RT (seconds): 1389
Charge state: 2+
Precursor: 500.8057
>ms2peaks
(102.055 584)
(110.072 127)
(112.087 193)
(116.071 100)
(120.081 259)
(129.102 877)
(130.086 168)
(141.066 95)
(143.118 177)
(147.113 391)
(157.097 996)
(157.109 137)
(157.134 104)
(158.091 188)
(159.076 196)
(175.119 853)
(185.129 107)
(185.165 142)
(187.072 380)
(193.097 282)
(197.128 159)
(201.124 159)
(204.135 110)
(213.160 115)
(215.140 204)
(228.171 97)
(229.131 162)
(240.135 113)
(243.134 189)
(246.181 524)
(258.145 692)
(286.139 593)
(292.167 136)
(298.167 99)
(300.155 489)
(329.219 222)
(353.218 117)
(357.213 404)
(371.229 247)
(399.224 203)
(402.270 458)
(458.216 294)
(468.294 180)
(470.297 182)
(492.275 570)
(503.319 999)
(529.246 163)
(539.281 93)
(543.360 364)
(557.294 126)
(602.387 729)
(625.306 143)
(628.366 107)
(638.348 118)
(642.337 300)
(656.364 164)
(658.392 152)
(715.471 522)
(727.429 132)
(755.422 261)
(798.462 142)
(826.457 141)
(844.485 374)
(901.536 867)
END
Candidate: VGELVTGVVK
P(correct): 99%
Mass error: +0.4 ppm; Backbone bonds with an ion: 9 of 9; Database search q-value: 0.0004; Observed mass: 999.597 Da; Order not fixed by the main ion series: none
Ions assigned: 147.113 is y1 | 246.181 is y2 | 402.270 is y4 | 503.319 is y5 | 602.387 is y6 | 715.471 is y7 | 901.536 is y9 | 157.097 is b2 | 286.139 is b3 | 399.224 is b4 | 656.364 is b7 | 755.422 is b8 | 130.086 is y1-NH3 | 228.171 is y2-H2O | 638.348 is b7-H2O | 129.102 is a2 | 258.145 is a3 | 371.229 is a4 | 628.366 is a7 | 141.066 is internal TG-H2O | 159.076 is internal TG | 185.165 is internal LV-CO | 187.072 is internal GE | 201.124 is internal VT | 213.160 is internal LV | 215.140 is internal EL-CO | 243.134 is internal EL | 300.155 is internal GEL | 357.213 is internal VTGV | 102.055 is immonium E
Another precursor seems to contribute: RWDAILAR (2+, m/z 500.79): 175.119 is y1 | 458.216 is b3 | 543.360 is y5 | 642.337 is b5 | 658.392 is y6 | 826.457 is b7

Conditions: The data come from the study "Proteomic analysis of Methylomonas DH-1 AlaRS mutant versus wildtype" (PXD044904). Sampled organism(s): Methylomonas sp. Sample details: strain: DH-1; material: cells; medium: nitrate mineral salts medium with 20% methane. Peptides were produced with trypsin as the protease. Mass spectrometer Q Exactive Plus, fragmentation HCD.